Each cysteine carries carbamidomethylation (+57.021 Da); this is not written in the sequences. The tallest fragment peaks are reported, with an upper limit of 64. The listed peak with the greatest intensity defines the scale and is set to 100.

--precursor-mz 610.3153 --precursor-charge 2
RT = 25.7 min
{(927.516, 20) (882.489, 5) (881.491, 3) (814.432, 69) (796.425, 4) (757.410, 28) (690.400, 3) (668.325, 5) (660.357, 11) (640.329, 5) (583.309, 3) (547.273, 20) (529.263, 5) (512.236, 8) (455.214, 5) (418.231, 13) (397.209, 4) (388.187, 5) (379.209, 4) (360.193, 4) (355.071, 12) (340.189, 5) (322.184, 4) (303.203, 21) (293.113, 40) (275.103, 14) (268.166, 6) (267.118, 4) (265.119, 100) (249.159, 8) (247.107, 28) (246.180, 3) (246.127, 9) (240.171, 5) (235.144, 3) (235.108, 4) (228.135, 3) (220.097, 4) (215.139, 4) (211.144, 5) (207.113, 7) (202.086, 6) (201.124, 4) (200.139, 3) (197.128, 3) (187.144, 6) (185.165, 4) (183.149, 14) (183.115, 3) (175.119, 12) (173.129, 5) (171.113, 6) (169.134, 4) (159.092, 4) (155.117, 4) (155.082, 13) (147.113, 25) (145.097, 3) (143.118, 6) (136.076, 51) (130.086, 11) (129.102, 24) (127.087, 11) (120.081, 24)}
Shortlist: {"EYIGPIEN[+0.9840]GVK": "99%"}
Mods: deamidation on N8; Chemical formula: C55H86N12O19; Precursor mass error: +2.3 ppm; Neutral mass: 1218.616 Da; Order not shown by the fragments: E1-Y2
Peaks accounted for: 147.113 -> y1, 246.180 -> y2, 303.203 -> y3, 418.231 -> y4, 547.273 -> y5, 660.357 -> y6, 757.410 -> y7, 379.209 -> y7++, 814.432 -> y8, 927.516 -> y9, 293.113 -> b2, 129.102 -> y1-H2O, 130.086 -> y1-NH3, 529.263 -> y5-H2O, 796.425 -> y8-H2O, 275.103 -> b2-H2O, 388.187 -> b3-H2O, 265.119 -> a2, 127.087 -> int(GP-CO), 143.118 -> int(IG-CO), 155.082 -> int(GP), 171.113 -> int(IG), 183.149 -> int(PI-CO), 211.144 -> int(PI), 268.166 -> int(IGP), 340.189 -> int(PIE), 397.209 -> int(GPIE), 455.214 -> int(PIEN[+0.9840]), 512.236 -> int(PIEN[+0.9840]G), 136.076 -> imm Y

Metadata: Enzyme: trypsin. Which instrument and fragmentation? Q Exactive HF and HCD.